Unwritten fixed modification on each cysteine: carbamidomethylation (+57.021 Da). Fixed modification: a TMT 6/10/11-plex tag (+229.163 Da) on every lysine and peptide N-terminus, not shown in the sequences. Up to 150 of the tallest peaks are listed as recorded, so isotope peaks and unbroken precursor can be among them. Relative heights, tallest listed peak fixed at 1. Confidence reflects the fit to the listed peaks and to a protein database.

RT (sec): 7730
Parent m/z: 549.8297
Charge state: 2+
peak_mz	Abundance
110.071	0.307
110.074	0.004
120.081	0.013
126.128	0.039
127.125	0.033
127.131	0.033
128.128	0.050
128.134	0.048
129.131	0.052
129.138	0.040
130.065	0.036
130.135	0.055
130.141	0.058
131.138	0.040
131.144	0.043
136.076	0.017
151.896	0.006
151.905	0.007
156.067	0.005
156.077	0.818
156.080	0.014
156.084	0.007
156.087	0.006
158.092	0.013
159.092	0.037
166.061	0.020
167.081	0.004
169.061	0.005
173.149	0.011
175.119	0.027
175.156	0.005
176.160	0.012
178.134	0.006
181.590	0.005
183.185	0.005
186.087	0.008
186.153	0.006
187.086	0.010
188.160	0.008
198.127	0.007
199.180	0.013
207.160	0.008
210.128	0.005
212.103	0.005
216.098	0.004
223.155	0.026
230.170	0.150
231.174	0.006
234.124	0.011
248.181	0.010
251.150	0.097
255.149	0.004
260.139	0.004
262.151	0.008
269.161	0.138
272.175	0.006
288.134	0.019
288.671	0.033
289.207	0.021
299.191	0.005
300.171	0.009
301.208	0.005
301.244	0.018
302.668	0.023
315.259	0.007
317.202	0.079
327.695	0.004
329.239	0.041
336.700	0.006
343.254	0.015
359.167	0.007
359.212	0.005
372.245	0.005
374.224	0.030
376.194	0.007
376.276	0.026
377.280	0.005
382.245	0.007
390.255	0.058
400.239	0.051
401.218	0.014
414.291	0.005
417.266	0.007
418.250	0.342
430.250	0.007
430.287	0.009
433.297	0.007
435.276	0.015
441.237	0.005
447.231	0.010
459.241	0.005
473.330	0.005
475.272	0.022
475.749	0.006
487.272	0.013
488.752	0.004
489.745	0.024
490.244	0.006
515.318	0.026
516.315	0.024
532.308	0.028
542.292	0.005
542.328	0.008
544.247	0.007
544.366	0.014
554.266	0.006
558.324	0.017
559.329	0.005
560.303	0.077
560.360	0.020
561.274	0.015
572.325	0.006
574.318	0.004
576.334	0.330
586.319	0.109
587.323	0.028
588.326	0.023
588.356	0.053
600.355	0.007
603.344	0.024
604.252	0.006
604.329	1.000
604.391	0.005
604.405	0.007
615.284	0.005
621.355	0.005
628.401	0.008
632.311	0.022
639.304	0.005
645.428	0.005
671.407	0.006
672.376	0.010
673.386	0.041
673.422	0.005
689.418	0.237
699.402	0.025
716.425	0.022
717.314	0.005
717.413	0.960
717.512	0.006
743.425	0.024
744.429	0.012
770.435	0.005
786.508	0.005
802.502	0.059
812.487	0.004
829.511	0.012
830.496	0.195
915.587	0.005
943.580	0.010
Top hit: STWLILH
Chance of being right: 99%
Modifications: only the fixed ones
Chemical formula: C50[13C]4H84N11[15N]O12
Theoretical neutral mass: 1097.6436 Da
Mass error: +1.1 ppm
Share of listed intensity explained: 81%
Backbone bonds with an ion: 6 of 6
Source protein: Cytochrome b5 (CYB5A, P00172)
Position in protein: 25-31
Protein's organism: Sus scrofa
Peptide ends: one end was not made by the enzyme
Order not shown by the fragments: none
Peak identities:
| m/z | ion |
|---|---|
| 156.077 | y1 |
| 269.161 | y2 |
| 382.245 | y3 |
| 317.202 | b1 |
| 418.250 | b2 |
| 604.329 | b3 |
| 717.413 | b4 |
| 830.496 | b5 |
| 943.580 | b6 |
| 251.150 | y2-H2O |
| 400.239 | b2-H2O |
| 586.319 | b3-H2O |
| 699.402 | b4-H2O |
| 812.487 | b5-H2O |
| 289.207 | a1 |
| 390.255 | a2 |
| 576.334 | a3 |
| 689.418 | a4 |
| 802.502 | a5 |
| 915.587 | a6 |
| 260.139 | internal-TW-CO |
| 272.175 | internal-WL-CO |
| 288.134 | internal-TW |
| 300.171 | internal-WL |
| 401.218 | internal-TWL |
| 110.071 | immonium H |
| 159.092 | immonium W |
| 230.170 | cleaved tag |
| 126.128 | reporter ion |
| 127.125 | reporter ion |
| 127.131 | reporter ion |
| 128.128 | reporter ion |
| 128.134 | reporter ion |
| 129.131 | reporter ion |
| 129.138 | reporter ion |
| 130.135 | reporter ion |
| 130.141 | reporter ion |
| 131.138 | reporter ion |
| 131.144 | reporter ion |
| 231.174 | cleaved tag iso1 |
| 587.323 | b3-H2O iso1 |

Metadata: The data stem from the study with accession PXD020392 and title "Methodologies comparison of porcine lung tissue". The sample was taken from Sus scrofa domesticus. The proteins had been digested by trypsin. Fragmentation was carried out by HCD, with Orbitrap Fusion Lumos as the instrument.